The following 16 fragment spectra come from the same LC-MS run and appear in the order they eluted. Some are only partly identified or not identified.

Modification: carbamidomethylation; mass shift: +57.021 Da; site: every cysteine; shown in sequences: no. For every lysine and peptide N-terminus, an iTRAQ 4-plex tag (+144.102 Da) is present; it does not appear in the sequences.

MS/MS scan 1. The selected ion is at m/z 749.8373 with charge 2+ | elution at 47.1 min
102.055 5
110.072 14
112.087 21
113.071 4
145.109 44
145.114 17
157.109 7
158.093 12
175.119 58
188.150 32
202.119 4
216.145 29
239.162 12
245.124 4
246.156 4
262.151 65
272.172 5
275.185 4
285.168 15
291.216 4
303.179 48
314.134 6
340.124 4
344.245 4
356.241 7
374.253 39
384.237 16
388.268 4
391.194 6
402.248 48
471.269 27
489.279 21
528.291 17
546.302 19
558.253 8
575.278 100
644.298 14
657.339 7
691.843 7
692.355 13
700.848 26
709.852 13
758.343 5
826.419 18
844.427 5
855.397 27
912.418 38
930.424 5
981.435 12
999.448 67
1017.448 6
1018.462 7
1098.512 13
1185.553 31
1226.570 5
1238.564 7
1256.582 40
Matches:
  ASVSGPNS(ph)PSESR [confident, 98%]
Precursor error: +1.2 ppm
From protein: Probable E3 ubiquitin-protein ligase MID2 (Mid2, Q9QUS6)
Annotation: 102.055: imm E; 112.087: imm R-NH3; 145.109: intact tag; 157.109: y1-H2O; 158.093: y1-NH3; 175.119: y1; 188.150: a1; 216.145: b1; 245.124: y2-NH3; 262.151: y2; 275.185: a2; 285.168: b2-H2O; 303.179: b2; 314.134: int(PSE); 374.253: a3; 384.237: b3-H2O; 391.194: y3; 402.248: b3; 471.269: b4-H2O; 489.279: b4; 528.291: b5-H2O; 546.302: b5; 558.253: y5-NH3; 575.278: y5; 644.298: y6-H3PO4; 700.848: prec-H3PO4^2; 758.343: y7-H3PO4; 826.419: b8-H3PO4; 855.397: y8-H3PO4; 912.418: y9-H3PO4; 999.448: y10-H3PO4; 1098.512: y11-H3PO4; 1185.553: y12-H3PO4; 1226.570: b12-H3PO4

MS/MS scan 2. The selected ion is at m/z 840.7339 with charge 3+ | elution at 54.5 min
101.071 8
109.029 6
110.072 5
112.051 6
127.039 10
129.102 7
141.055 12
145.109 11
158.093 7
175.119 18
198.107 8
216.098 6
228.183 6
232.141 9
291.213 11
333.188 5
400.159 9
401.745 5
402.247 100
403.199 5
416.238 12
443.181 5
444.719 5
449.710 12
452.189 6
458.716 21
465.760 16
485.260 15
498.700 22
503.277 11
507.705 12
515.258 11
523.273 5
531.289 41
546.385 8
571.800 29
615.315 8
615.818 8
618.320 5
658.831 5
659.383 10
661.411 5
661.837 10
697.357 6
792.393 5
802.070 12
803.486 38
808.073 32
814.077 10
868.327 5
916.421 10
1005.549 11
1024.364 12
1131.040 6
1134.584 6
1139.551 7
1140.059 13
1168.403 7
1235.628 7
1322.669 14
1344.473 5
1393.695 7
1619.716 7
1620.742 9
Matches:
  RDS(ph)SESQLASTESDKPTTGR [likely, 65%]
  RDSS(ph)ESQLASTESDKPTTGR [unlikely, 35%]
Too few site-determining ions to place the modification firmly.
From protein: Protein ARK2N (Ark2n, Q8BH50)
Annotation, taking the likeliest candidate: 101.071: imm Q; 145.109: intact tag; 158.093: y1-NH3; 175.119: y1; 216.098: int(SQ); 232.141: y2; 333.188: y3; 400.159: b5^2; 402.247: y6^2; 416.238: b2; 458.716: b7-H3PO4^2; 485.260: b3-H3PO4; 498.700: b7-H2O^2; 503.277: y8^2; 507.705: b7^2; 515.258: b8-H3PO4^2; 531.289: y5; 618.320: y10^2; 661.837: y11^2; 697.357: y12^2; 803.486: y6; 808.073: prec-H3PO4^3; 868.327: b6-H2O; 916.421: b7-H3PO4; 1005.549: y8; 1134.584: y9; 1235.628: y10; 1322.669: y11; 1393.695: y12; 1619.716: b14-H3PO4

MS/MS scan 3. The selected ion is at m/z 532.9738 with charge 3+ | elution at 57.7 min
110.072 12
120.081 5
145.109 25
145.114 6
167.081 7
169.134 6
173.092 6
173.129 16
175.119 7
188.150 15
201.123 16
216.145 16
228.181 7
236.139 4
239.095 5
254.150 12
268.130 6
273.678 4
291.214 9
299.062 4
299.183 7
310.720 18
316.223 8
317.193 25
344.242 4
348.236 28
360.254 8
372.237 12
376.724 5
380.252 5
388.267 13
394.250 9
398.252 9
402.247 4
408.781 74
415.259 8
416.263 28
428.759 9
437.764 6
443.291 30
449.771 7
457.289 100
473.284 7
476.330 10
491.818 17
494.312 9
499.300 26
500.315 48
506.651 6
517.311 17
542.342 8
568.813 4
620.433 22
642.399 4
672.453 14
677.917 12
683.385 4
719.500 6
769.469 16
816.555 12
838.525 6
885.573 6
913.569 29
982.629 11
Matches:
  ATVTPS(ph)PVKGK [confident, 99%]
Precursor error: -1.1 ppm
From protein: Nuclear ubiquitous casein and cyclin-dependent kinase substrate 1 (Nucks1, Q80XU3)
Annotation: 145.109: intact tag; 173.129: int(TV-CO); 188.150: a1; 201.123: int(TV); 216.145: b1; 291.214: y1; 299.183: b2-H2O; 310.720: y3^2; 317.193: b2; 348.236: y2; 360.254: y4^2; 388.267: a3; 398.252: b3-H2O; 408.781: y5^2; 416.263: b3; 443.291: y6-H3PO4^2; 491.818: y7-H3PO4^2; 499.300: b4-H2O; 500.315: prec-H3PO4^3; 517.311: b4; 542.342: y8-H3PO4^2; 620.433: y3; 642.399: y10-H3PO4^2; 683.385: b6-H3PO4; 719.500: y4; 816.555: y5; 885.573: y6-H3PO4; 982.629: y7-H3PO4

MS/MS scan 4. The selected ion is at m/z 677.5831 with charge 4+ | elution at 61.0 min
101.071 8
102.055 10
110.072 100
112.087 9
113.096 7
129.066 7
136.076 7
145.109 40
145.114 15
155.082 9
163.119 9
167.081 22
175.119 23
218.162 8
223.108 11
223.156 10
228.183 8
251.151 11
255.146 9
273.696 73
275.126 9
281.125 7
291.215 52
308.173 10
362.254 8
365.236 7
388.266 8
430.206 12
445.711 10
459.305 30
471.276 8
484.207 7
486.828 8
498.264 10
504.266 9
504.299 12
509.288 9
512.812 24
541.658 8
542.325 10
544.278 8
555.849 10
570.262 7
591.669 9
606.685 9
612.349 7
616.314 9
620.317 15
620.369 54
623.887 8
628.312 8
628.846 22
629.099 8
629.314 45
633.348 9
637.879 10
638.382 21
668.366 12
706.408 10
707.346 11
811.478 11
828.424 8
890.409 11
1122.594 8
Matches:
  YSPSQNS(ph)PIHHIPSRRS(ph)PAK [possible, 60%]
  YSPSQNS(ph)PIHHIPS(ph)RRSPAK [unlikely, 15%]
  YS(ph)PSQNSPIHHIPSRRS(ph)PAK [unlikely, 10%]
Too few site-determining ions to place the modification firmly.
From protein: Bcl-2-associated transcription factor 1 (Bclaf1, Q8K019)
Annotation, taking the likeliest candidate: 101.071: imm Q; 110.072: imm H; 112.087: imm R-NH3; 136.076: imm Y; 145.109: intact tag; 291.215: y1; 308.173: b1; 362.254: y2; 459.305: y3; 504.266: y7-H2O^2; 512.812: y8-H3PO4^2; 637.879: y10-H3PO4^2; 706.408: y11-H3PO4^2; 707.346: b5; 811.478: y13-H3PO4^2; 890.409: b7-H3PO4; 1122.594: y8

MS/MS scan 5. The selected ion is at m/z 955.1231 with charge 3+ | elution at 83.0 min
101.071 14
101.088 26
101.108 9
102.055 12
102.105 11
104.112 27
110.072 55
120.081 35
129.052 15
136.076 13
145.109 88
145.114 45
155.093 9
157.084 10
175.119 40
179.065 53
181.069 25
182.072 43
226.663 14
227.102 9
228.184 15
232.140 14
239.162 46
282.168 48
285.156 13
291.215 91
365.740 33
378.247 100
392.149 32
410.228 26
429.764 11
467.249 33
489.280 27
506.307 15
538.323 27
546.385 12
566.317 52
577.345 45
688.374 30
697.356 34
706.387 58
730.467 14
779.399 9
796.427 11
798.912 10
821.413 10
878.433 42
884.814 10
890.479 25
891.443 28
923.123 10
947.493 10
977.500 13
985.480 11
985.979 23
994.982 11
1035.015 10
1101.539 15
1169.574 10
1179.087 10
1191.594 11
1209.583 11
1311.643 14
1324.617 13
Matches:
  HQGVMVGMGQKDS(ph)YVGDEAQSK [confident, 99%]
Precursor error: +2.4 ppm
Annotation: 101.071: imm Q; 102.055: imm E; 110.072: imm H; 136.076: imm Y; 145.109: intact tag; 282.168: b1; 285.156: int(QGV); 291.215: y1; 378.247: y2; 410.228: b2; 467.249: b3; 489.280: y3-NH3; 506.307: y3; 538.323: a4; 566.317: b4; 577.345: y4; 688.374: y5-H2O; 697.356: b5; 706.387: y5; 779.399: b6-NH3; 796.427: b6; 798.912: y12-H3PO4^2; 821.413: y6; 878.433: y7; 891.443: y14-H3PO4^2; 977.500: y8; 985.480: y16-H3PO4^2; 985.979: y16-H3PO4^2 isotope; 1035.015: y17-H3PO4^2; 1169.574: b10; 1209.583: y10-H3PO4; 1324.617: y11-H3PO4

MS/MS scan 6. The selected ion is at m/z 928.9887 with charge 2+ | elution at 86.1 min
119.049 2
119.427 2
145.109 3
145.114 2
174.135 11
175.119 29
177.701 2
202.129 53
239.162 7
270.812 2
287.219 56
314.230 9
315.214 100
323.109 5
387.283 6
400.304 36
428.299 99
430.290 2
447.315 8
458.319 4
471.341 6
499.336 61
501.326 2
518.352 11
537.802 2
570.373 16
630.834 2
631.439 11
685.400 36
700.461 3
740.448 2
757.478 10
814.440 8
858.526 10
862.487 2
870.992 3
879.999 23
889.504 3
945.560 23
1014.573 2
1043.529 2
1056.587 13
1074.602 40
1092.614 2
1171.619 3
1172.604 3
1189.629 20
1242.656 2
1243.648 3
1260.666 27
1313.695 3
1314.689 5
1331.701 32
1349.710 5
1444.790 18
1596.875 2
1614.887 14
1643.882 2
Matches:
  GILAADESTGS(ph)IAKR [probable, 95%]
Precursor error: -1.1 ppm
Annotation: 145.109: intact tag; 174.135: a1; 175.119: y1; 202.129: b1; 287.219: a2; 315.214: b2; 400.304: a3; 428.299: b3; 430.290: y2-NH3; 447.315: y2; 471.341: a4; 499.336: b4; 501.326: y3-NH3; 518.352: y3; 537.802: y9-H3PO4^2; 570.373: b5; 630.834: y11-H3PO4^2; 631.439: y4; 685.400: b6; 700.461: y5-H3PO4; 757.478: y6-H3PO4; 814.440: b7; 858.526: y7-H3PO4; 879.999: prec-H3PO4^2; 945.560: y8-H3PO4; 1043.529: y8; 1074.602: y9-H3PO4; 1189.629: y10-H3PO4; 1260.666: y11-H3PO4; 1331.701: y12-H3PO4; 1444.790: y13-H3PO4

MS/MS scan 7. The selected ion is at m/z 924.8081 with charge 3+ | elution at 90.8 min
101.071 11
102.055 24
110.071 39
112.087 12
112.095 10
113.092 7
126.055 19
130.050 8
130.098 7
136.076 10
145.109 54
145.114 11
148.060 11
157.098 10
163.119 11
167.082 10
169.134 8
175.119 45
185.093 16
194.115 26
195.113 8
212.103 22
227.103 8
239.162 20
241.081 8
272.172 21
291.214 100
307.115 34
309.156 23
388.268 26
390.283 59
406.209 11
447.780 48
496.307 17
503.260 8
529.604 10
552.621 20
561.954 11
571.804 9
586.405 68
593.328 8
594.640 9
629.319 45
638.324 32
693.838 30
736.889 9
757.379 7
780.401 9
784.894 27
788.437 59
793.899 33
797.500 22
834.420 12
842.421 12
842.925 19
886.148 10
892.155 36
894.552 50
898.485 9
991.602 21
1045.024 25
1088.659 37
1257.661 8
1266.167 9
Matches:
  TGIRTDS(ph)REDEISPPPPNPVVK [likely, 70%]
  TGIRTDSREDEIS(ph)PPPPNPVVK [unlikely, 15%]
  T(ph)GIRTDSREDEISPPPPNPVVK [unlikely, 10%]
Too few site-determining ions to place the modification firmly.
From protein: cAMP-dependent protein kinase type I-alpha regulatory subunit (Prkar1a, Q9DBC7)
Annotation, taking the likeliest candidate: 102.055: imm E; 112.087: imm R-NH3; 145.109: intact tag; 157.098: int(SP-CO); 167.082: int(SP-H2O); 185.093: int(SP); 195.113: int(PP); 212.103: int(PN); 291.214: y1; 309.156: int(PPN); 388.268: a3; 390.283: y2; 406.209: int(PPPN); 447.780: y7^2; 496.307: y8^2; 503.260: int(PPPPN); 571.804: b9-H3PO4^2; 586.405: y4; 629.319: b10-H3PO4^2; 693.838: b11-H3PO4^2; 788.437: b6; 793.899: b13-H3PO4^2; 797.500: y6; 842.421: b14-H3PO4^2; 842.925: b14-H3PO4^2 isotope; 892.155: prec-H3PO4^3; 894.552: y7; 991.602: y8; 1045.024: b18-H3PO4^2; 1088.659: y9

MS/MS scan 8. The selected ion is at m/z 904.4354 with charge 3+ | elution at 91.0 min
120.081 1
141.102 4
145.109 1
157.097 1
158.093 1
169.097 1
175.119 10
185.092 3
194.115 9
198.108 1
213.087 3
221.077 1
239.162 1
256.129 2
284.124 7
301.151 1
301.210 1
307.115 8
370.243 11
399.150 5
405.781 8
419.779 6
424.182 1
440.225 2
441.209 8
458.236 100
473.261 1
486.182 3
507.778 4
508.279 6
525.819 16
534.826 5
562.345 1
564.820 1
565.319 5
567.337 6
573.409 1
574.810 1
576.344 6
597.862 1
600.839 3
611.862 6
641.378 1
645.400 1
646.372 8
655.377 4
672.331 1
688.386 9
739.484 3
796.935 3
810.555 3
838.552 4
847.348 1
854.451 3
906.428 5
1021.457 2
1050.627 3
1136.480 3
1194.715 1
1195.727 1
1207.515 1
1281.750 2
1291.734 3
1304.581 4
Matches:
  RKPS(ph)VPDTASPADDSFVDPGER [confident, 99%]
Precursor error: +0.0 ppm
From protein: SH2/SH3 adapter protein Nck1 (Nck1, Q99M51)
Annotation: 120.081: imm F; 141.102: int(PA-CO); 145.109: intact tag; 157.097: int(SP-CO); 158.093: y1-NH3; 169.097: int(PA); 175.119: y1; 185.092: int(SP); 213.087: int(PD); 256.129: int(ASP); 284.124: int(PAD); 301.210: b1; 370.243: b4-H3PO4^2; 399.150: int(PADD); 419.779: b5-H3PO4^2; 440.225: y4-H2O; 441.209: y4-NH3; 458.236: y4; 486.182: int(PADDS); 508.279: b6-H2O^2; 525.819: b7-H3PO4^2; 573.409: b2; 574.810: b7^2; 576.344: b8-H3PO4^2; 611.862: b9-H3PO4^2; 655.377: b10-H3PO4^2; 672.331: y6; 739.484: b4-H3PO4; 796.935: b13-H3PO4^2; 838.552: b5-H3PO4; 854.451: b14-H3PO4^2; 906.428: y8; 1021.457: y9; 1050.627: b7-H3PO4; 1136.480: y10; 1207.515: y11; 1304.581: y12

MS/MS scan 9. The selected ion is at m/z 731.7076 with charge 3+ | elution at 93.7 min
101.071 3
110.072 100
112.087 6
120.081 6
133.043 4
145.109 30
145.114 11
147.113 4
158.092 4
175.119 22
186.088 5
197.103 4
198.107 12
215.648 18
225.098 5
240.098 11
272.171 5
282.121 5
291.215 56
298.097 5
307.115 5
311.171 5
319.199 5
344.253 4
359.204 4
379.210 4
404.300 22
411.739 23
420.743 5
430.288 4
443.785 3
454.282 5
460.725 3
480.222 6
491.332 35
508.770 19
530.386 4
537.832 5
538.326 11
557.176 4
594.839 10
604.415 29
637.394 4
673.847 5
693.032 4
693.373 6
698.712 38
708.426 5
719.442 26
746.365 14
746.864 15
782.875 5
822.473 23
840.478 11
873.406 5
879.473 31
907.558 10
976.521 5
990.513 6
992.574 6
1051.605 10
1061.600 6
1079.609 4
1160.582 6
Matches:
  RAPS(ph)VANIGSHCDLSLK [confident, 99%]
Precursor error: -0.3 ppm
From protein: Filamin-A (Flna, Q8BTM8)
Annotation: 110.072: imm H; 112.087: imm R-NH3; 133.043: imm C(cam); 145.109: intact tag; 158.092: int(AN-CO); 186.088: int(AN); 197.103: int(SH-CO); 225.098: int(SH); 282.121: int(GSH); 291.215: y1; 298.097: int(HC); 319.199: b5-H3PO4^2; 344.253: a2; 404.300: y2; 411.739: b7-H3PO4^2; 460.725: b7^2; 491.332: y3; 508.770: y7^2; 538.326: b4-H3PO4; 604.415: y4; 637.394: b5-H3PO4; 708.426: b6-H3PO4; 719.442: y5; 746.365: b13-H3PO4^2; 746.864: b13-H3PO4^2 isotope; 822.473: b7-H3PO4; 879.473: y6; 992.574: b9-H3PO4; 1079.609: b10-H3PO4; 1160.582: y9

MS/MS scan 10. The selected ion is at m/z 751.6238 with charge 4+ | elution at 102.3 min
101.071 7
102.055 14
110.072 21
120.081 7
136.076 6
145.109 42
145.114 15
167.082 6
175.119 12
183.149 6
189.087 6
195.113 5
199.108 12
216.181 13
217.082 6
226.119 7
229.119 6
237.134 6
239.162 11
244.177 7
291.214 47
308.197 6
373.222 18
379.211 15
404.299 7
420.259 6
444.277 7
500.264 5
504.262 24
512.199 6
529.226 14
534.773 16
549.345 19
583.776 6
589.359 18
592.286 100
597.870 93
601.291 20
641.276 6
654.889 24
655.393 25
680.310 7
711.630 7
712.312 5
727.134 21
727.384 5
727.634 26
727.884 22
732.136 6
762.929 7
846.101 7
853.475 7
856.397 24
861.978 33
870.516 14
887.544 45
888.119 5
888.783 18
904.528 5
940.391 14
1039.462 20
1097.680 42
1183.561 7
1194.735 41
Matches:
  VEMPRQNS(ph)DPTSENPPLPTRIEK [confident, 99%]
Precursor error: -3.8 ppm
From protein: Traf2 and NCK-interacting protein kinase (Tnik, P83510)
Annotation: 101.071: imm Q; 102.055: imm E; 145.109: intact tag; 189.087: int(TS); 195.113: int(PP); 199.108: int(PT); 216.181: a1; 217.082: int(SE); 244.177: b1; 291.214: y1; 308.197: int(PPL); 373.222: b2; 379.211: b5^2; 420.259: y2; 444.277: y6^2; 500.264: b7^2; 504.262: b3; 529.226: int(PTSEN); 534.773: b8-H3PO4^2; 549.345: y8^2; 589.359: y9-NH3^2; 592.286: b9-H3PO4^2; 597.870: y9^2; 641.276: b9^2; 654.889: y10^2; 655.393: y10^2 isotope; 727.134: prec-H3PO4^4; 727.384: prec-H3PO4^4 isotope; 762.929: y12^2; 853.475: y14-NH3^2; 856.397: b14-H3PO4^2; 861.978: y14^2; 870.516: y6-NH3; 887.544: y6; 1097.680: y8; 1183.561: b9-H3PO4; 1194.735: y9

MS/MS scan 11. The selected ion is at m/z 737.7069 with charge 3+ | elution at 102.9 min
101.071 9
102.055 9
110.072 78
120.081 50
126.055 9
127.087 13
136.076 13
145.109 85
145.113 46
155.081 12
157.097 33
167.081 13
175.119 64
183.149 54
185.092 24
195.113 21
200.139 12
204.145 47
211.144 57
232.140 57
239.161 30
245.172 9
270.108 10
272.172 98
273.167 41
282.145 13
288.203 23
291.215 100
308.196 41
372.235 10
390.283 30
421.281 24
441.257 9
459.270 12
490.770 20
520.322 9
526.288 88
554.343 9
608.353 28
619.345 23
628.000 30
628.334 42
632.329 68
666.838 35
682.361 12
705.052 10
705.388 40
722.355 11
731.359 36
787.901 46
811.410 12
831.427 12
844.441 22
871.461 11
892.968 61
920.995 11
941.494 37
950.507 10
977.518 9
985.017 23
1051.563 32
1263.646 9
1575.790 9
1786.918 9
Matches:
  SPPLLES(ph)PDASRESMVK [confident, 99%]
Precursor error: +4.1 ppm
From protein: Sorting nexin-17 (Snx17, Q8BVL3)
Annotation: 102.055: imm E; 145.109: intact tag; 204.145: a1; 232.140: b1; 291.215: y1; 308.196: int(PPL); 390.283: y2; 421.281: int(PPLL); 490.770: y7^2; 526.288: y8^2; 608.353: y4; 632.329: y10^2; 666.838: y11-H3PO4^2; 705.052: prec-H3PO4^3; 731.359: y12-H3PO4^2; 787.901: y13-H3PO4^2; 844.441: y14-H3PO4^2; 892.968: y15-H3PO4^2; 941.494: y16-H3PO4^2; 1051.563: y8; 1263.646: y10

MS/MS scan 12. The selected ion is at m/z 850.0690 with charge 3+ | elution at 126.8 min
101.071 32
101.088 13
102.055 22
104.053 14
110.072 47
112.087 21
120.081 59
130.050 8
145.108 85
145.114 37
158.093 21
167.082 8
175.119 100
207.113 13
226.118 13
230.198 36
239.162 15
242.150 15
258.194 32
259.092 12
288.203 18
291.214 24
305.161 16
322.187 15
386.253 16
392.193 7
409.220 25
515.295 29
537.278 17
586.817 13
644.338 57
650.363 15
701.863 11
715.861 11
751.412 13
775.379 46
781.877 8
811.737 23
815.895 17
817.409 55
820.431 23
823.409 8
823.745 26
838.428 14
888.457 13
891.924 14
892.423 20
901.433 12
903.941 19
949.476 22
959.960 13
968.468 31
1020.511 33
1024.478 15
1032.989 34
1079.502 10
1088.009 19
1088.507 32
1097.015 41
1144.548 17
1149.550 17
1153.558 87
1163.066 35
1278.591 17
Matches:
  LQEEMLQREEAES(ph)TLQSFR [probable, 95%]
  LQEEMLQREEAEST(ph)LQSFR [unlikely, 5%]
Too few site-determining ions to place the modification firmly.
Precursor error: +2.1 ppm
From protein: Vimentin (Vim, P20152)
Annotation, taking the likeliest candidate: 101.071: imm Q; 102.055: imm E; 104.053: imm M; 112.087: imm R-NH3; 120.081: imm F; 145.108: intact tag; 158.093: y1-NH3; 175.119: y1; 230.198: a1; 242.150: int(LQ); 258.194: b1; 259.092: int(EE); 305.161: y2-NH3; 322.187: y2; 386.253: b2; 392.193: y3-NH3; 409.220: y3; 515.295: b3; 537.278: y4; 586.817: b8^2; 644.338: b4; 650.363: y5; 715.861: b10^2; 751.412: y6; 775.379: b5; 781.877: y13-H3PO4^2; 815.895: b12^2; 817.409: prec-H3PO4^3; 820.431: y7-H3PO4; 838.428: y14-H3PO4^2; 888.457: b6; 903.941: y15-H3PO4^2; 949.476: y8-H3PO4; 968.468: y16-H3PO4^2; 1020.511: y9-H3PO4; 1032.989: y17-H3PO4^2; 1097.015: y18-H3PO4^2; 1149.550: y10-H3PO4; 1278.591: y11-H3PO4

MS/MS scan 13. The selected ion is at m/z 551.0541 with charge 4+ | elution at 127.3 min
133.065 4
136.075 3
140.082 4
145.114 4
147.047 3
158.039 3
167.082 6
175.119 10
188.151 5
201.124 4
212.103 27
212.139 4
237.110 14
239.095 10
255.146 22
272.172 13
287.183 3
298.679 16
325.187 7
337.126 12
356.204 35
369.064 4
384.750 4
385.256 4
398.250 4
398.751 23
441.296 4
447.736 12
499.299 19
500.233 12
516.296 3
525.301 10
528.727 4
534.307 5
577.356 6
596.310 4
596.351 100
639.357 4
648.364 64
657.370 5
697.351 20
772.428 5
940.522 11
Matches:
  AAS(ph)PAKPSSLDLVPNLPR [confident, 99%]
Precursor error: +0.6 ppm
From protein: Synaptopodin (Synpo, Q8CC35)
Annotation: 175.119: y1; 188.151: a1; 201.124: int(SL); 212.103: int(PN); 255.146: y2-NH3; 272.172: y2; 287.183: b2; 298.679: y5^2; 325.187: int(PNL); 356.204: b3-H3PO4; 385.256: y3; 398.751: b6-H3PO4^2; 441.296: int(PAK); 447.736: b6^2; 499.299: y4; 500.233: int(PSSLD); 534.307: b9-H3PO4^2; 596.351: y5; 648.364: b11-H3PO4^2; 697.351: b11^2

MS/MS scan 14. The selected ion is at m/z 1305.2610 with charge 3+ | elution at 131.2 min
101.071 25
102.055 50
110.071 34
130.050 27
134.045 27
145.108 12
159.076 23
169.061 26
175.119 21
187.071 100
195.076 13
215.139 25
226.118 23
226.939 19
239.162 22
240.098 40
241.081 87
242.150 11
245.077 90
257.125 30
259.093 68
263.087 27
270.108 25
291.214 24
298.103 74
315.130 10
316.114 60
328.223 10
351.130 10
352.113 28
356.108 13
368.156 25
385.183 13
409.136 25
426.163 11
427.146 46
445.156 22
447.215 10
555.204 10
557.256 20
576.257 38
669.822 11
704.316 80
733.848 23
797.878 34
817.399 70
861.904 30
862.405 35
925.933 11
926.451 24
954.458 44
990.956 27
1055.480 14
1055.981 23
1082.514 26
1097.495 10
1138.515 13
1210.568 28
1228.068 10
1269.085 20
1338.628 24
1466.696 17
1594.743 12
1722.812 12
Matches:
  AACEQLHQQQQQQQEETTAATLLLQGEEEGEED [probable, 90%]
Precursor error: -1.7 ppm
From protein: Transcriptional activator protein Pur-alpha (Pura, P42669)
Annotation: 101.071: imm Q; 102.055: imm E; 110.071: imm H; 134.045: y1; 145.108: intact tag; 245.077: y2-H2O; 263.087: y2; 298.103: int(GEE-H2O); 315.130: int(QGE); 316.114: int(GEE); 328.223: int(TLL); 385.183: int(QQQ); 445.156: int(GEEE); 447.215: b3; 576.257: b4; 669.822: b10^2; 704.316: b5; 733.848: b11^2; 797.878: b12^2; 817.399: b6; 861.904: b13^2; 862.405: b13^2 isotope; 925.933: b14^2; 954.458: b7; 1082.514: b8; 1210.568: b9; 1269.085: b21-NH3^2; 1338.628: b10; 1466.696: b11; 1594.743: b12; 1722.812: b13

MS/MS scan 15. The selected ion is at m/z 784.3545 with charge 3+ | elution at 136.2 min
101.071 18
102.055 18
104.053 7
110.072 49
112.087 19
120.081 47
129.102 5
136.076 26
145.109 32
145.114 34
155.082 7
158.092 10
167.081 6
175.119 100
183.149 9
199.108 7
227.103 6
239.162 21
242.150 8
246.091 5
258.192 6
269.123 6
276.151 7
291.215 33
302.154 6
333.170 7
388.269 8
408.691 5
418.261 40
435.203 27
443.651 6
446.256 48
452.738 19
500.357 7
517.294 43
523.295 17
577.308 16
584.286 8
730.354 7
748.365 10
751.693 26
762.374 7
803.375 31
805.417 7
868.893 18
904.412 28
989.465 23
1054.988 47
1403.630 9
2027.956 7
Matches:
  MGLAMGGAGGAS(ph)FDRAIEMER [confident, 99%]
Precursor error: +1.1 ppm
From protein: Heterogeneous nuclear ribonucleoprotein M (Hnrnpm, Q9D0E1)
Annotation: 102.055: imm E; 104.053: imm M; 112.087: imm R-NH3; 120.081: imm F; 145.109: intact tag; 158.092: y1-NH3; 175.119: y1; 242.150: int(GLA); 246.091: int(MGG); 276.151: b1; 333.170: b2; 418.261: a3; 435.203: y3; 446.256: b3; 452.738: y7^2; 517.294: b4; 730.354: y6-H2O; 748.365: y6; 751.693: prec-H3PO4^3; 762.374: b7; 803.375: y16-H3PO4^2; 868.893: y17-H3PO4^2; 904.412: y18-H3PO4^2; 989.465: y20-H3PO4^2

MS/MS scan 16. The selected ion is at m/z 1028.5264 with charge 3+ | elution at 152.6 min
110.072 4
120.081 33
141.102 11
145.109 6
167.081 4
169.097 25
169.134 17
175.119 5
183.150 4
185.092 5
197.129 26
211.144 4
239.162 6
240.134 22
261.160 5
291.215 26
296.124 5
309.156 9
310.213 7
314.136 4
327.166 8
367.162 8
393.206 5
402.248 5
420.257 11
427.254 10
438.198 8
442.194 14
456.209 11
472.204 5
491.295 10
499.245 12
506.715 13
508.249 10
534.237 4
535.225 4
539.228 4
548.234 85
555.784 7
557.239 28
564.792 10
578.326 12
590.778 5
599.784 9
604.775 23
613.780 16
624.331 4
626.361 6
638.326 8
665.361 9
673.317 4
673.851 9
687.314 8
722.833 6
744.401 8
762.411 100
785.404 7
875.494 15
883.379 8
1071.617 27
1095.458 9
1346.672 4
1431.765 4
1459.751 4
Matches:
  RGS(ph)GSVDETLFALPAASEPVIPSSAEK [possible, 55%]
  RGSGS(ph)VDETLFALPAASEPVIPSSAEK [possible, 40%]
Too few site-determining ions to place the modification firmly.
From protein: Reticulon-4 (Rtn4, Q99P72)
Annotation, taking the likeliest candidate: 120.081: imm F; 141.102: int(PA-CO); 145.109: intact tag; 167.081: int(PS-H2O); 169.097: int(PA); 169.134: int(PV-CO); 183.150: int(LP-CO); 185.092: int(PS); 197.129: int(PV); 211.144: int(LP); 240.134: int(PAA); 261.160: int(LF); 291.215: y1; 296.124: int(SEP-H2O); 310.213: int(PVI); 314.136: int(SEP); 327.166: int(PAAS); 393.206: b7-H3PO4^2; 402.248: y2-H2O; 420.257: y2; 427.254: b3-H3PO4; 442.194: b7^2; 456.209: int(PAASE); 472.204: int(PSSAE); 491.295: y3; 506.715: b8^2; 508.249: b9-H3PO4^2; 548.234: b9-H2O^2; 557.239: b9^2; 564.792: b10-H3PO4^2; 578.326: y4; 604.775: b10-H2O^2; 613.780: b10^2; 638.326: b11-H3PO4^2; 665.361: y5; 673.851: b12-H3PO4^2; 687.314: b11^2; 722.833: b12^2; 744.401: y6-H2O; 762.411: y6; 785.404: b7-H3PO4; 875.494: y7; 883.379: b7; 1071.617: y9; 1095.458: b9-H2O; 1346.672: b12-H3PO4

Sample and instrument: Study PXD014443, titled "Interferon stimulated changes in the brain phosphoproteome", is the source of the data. The sample was taken from Mus musculus. Sample details: material: primary astrocytes; extract: singly phosphorylated peptides; fraction: 2. enzyme=trypsin. MS used: Q Exactive.